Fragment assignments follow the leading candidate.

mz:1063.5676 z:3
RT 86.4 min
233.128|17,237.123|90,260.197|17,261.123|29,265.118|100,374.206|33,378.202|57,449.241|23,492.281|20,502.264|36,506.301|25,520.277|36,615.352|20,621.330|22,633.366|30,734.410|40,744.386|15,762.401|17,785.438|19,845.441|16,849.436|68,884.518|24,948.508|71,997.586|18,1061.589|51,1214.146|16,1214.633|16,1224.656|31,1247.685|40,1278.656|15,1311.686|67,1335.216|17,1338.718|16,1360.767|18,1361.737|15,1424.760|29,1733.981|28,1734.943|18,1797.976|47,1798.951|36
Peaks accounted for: 260.197 (y2 +LK), 506.301 (y4 +M[Oxidation]V), 621.330 (y5 +D), 734.410 (y6 +L), 849.436 (y7 +D), 948.508 (y8 +V), 1061.589 (y9 +L), 1224.656 (y10 +Y), 1311.686 (y11 +S), 1424.760 (y12 +I), 1797.976 (y15 +PYI), 1214.146 (y21++), 1278.656 (y22++ +E), 1335.216 (y23++ +L), 265.118 (b2 +TY), 378.202 (b3 +L), 449.241 (b4 +A), 520.277 (b5 +A), 633.366 (b6 +L), 762.401 (b7 +E), 785.438 (y7-CH4SO), 1247.685 (y11-CH4SO), 1360.767 (y12-CH4SO), 1733.981 (y15-CH4SO), 1361.737 (y24-H2O++), 502.264 (b5-H2O), 615.352 (b6-H2O), 744.386 (b7-H2O), 845.441 (b8-H2O), 237.123 (a2), 492.281 (a5), 233.128 (int(PY-CO)), 261.123 (int(PY)), 374.206 (int(PYI))
Best hit: TYLAALETLDN[Deamidated]GKPYIISYLVDLDM[Oxidation]VLK
Reliability: fairly confident, 85%
Alternative assignments: something else [doubtful, 15%]
Theoretical neutral mass: 3187.6614 Da
Precursor error: +6.1 ppm
Explained intensity: 90%
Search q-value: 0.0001
From protein: Aldehyde dehydrogenase, mitochondrial (ALDH2, P20000)
Position in protein: 120-147
Organism: Bos taurus

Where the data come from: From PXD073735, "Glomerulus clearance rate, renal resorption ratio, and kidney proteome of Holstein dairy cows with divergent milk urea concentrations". Origin (species): Bos taurus. The proteins underwent trypsin digestion. Acquisition instrument: Q Exactive HF.